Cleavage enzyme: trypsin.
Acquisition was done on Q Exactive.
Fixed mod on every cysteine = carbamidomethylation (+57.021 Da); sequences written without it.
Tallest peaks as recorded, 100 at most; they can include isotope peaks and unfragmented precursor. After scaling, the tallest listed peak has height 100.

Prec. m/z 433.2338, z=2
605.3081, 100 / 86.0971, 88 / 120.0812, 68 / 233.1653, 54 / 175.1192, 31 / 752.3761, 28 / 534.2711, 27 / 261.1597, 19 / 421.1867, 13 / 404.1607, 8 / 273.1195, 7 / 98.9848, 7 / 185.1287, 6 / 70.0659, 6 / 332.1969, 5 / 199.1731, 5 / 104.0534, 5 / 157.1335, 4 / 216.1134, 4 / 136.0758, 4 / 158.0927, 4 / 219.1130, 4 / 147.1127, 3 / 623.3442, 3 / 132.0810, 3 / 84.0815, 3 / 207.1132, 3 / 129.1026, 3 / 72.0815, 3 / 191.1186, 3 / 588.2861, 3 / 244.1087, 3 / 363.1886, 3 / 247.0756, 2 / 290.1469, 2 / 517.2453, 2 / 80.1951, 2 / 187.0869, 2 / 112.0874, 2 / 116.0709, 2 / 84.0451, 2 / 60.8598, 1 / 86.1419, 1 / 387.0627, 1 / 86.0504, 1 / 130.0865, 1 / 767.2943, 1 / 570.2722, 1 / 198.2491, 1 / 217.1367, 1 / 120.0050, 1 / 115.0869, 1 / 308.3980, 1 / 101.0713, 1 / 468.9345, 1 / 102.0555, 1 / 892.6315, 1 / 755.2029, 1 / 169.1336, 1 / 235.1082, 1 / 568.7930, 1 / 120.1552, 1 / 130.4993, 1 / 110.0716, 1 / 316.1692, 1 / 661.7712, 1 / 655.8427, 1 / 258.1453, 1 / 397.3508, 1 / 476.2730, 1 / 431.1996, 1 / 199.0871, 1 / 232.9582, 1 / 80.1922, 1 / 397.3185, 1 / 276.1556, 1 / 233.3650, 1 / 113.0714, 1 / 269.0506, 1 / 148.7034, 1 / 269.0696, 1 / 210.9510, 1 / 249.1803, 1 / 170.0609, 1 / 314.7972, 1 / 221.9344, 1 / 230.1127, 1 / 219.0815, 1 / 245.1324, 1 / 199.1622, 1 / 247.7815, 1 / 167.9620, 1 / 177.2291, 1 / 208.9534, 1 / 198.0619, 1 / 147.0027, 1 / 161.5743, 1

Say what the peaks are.
y1 (175.12), y2 (290.15), y3 (421.19), y4 (534.27), y5 (605.31), y6 (752.38), b2 (261.16), b3 (332.20), y1-NH3 (158.09), y2-NH3 (273.12), y3-NH3 (404.16), y4-NH3 (517.25), y5-NH3 (588.29), a2 (233.17), internal-AL-CO (157.13), internal-AL (185.13), internal-FA-CO (191.12), internal-LM-CO (217.14), internal-MD-CO (219.08), internal-FA (219.11), internal-LM (245.13), internal-MD (247.08), internal-ALM (316.17), internal-ALMD (431.20), imm. L/I (86.10), imm. M (104.05), imm. R-NH3 (112.09), imm. F (120.08)

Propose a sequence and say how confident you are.
1) LFALMDR: 0.99

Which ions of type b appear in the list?
b2 and b3.

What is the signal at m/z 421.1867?
The ion y3 gives the peak at m/z 421.1867; it corresponds to the last 3 residues (MDR), charge 1+.

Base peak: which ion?
That's y5 at m/z 605.3081, in other words the last 5 residues (ALMDR), charge 1+.

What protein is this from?
DUF4954 family protein (FUT82_06835, A0AAE6ITQ0, Treponema phagedenis), residues 598 to 604; the same sequence is also encoded elsewhere (other genes: 1).